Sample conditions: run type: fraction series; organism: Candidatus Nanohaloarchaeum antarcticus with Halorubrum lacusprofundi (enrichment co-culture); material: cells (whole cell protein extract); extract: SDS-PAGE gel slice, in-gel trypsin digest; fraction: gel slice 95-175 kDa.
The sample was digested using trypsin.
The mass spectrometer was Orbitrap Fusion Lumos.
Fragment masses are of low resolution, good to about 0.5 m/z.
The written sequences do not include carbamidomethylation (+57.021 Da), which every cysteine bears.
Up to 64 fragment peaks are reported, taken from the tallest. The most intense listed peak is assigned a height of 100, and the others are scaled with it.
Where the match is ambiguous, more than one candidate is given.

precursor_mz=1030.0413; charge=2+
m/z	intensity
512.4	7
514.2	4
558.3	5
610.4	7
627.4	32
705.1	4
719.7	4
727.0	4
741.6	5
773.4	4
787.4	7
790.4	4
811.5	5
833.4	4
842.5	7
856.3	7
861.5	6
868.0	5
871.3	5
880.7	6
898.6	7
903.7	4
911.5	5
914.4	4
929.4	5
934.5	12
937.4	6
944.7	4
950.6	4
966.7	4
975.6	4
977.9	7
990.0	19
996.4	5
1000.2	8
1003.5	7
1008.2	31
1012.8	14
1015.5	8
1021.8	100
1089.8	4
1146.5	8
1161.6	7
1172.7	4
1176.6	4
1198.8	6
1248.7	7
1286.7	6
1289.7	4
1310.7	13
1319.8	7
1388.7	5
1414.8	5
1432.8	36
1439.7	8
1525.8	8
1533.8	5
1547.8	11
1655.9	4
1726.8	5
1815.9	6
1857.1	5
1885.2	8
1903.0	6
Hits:
1) RLLEDIASGNELGNTSTLR 0.99
Modified residues: none | Calculated monoisotopic mass: 2058.0705 Da | Precursor mass error: -1.2 ppm | Share of listed intensity explained: 28% | Bonds covered: 7 of 18 | Residues the ladder does not order: L2-E4, G9-E11, L12-R19
Annotated peaks:
| m/z | ion |
|---|---|
| 861.5 | y8 |
| 1161.6 | y11 |
| 1248.7 | y12 |
| 1319.8 | y13 |
| 1432.8 | y14 |
| 1547.8 | y15 |
| 1903.0 | y18 |
| 512.4 | b4 |
| 627.4 | b5 |
| 811.5 | b7 |
| 898.6 | b8 |
| 1198.8 | b11 |
| 1414.8 | y14-H2O |
| 610.4 | b5-NH3 |
| 880.7 | b8-H2O |
| 1857.1 | a18 |